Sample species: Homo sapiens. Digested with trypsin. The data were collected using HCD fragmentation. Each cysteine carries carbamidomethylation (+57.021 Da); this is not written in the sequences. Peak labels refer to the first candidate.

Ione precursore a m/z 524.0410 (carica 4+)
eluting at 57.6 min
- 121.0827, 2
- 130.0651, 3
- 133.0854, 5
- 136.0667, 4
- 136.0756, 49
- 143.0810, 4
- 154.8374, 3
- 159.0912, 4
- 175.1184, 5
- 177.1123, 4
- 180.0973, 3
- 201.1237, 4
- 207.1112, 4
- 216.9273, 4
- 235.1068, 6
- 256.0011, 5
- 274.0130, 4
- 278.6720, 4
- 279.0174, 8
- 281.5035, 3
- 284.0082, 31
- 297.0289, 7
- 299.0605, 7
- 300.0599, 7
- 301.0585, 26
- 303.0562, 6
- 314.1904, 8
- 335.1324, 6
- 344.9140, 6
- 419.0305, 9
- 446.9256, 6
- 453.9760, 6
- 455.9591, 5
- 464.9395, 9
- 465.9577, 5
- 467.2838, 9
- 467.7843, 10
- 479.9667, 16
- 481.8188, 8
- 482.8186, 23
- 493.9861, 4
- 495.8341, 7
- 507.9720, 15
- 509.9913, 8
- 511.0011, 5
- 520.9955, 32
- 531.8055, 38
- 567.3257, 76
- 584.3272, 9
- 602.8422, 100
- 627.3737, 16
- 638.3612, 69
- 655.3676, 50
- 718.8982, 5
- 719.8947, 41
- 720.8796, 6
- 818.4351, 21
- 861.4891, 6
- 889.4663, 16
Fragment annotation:
136.0756	imm. Y
143.0810	int. AA
159.0912	imm. W
175.1184	y_1
207.1112	int. AY-CO
235.1068	int. AY
314.1904	y_2-NH3
467.2838	y_7(2+)
467.7843	y_7(2+) 13C
531.8055	y_8(2+)
567.3257	y_9(2+)
584.3272	b_5
602.8422	y_10(2+)
627.3737	a_6
638.3612	y_11(2+)
655.3676	b_6
719.8947	y_12(2+)
818.4351	b_7
889.4663	b_8
Shortlist:
1) GLRWAAYAAAEVLQVYRR (probable)
Error: +0.9 ppm
Matched intensity: 62%
Backbone bonds with an ion: 8 of 17
From protein: NF-kappa-B inhibitor delta (NFKBID, Q8NI38)
Protein's organism: Homo sapiens
Neutral mass: 2092.135 Da
Order not fixed by the main ion series: G1-A5, V12-R17